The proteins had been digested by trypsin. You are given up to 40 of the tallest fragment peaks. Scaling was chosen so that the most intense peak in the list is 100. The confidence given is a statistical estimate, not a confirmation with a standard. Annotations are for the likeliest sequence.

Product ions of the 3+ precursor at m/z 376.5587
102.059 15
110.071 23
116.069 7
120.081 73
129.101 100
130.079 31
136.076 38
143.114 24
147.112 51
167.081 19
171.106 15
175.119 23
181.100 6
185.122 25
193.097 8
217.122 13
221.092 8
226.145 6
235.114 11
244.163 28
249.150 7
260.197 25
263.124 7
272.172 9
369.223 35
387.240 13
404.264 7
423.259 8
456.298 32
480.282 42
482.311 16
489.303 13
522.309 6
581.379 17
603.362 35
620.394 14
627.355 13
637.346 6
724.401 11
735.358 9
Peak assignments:
ion	m/z
Imm-F	120.081
b_2^2	129.101
Imm-Y	136.076
y_1	147.112
int(GY-28)	193.097
int(GY)	221.092
y_2	260.197
b_3-17	387.240
b_3	404.264
y_3	423.259
y_4	480.282
y_5	627.355
y_6	724.401
Rank 1: KKFPFGYIK (99%)
Formula: C58H86N12O11
Error: +0.3 ppm
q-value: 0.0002
Residues whose order the peaks leave open: none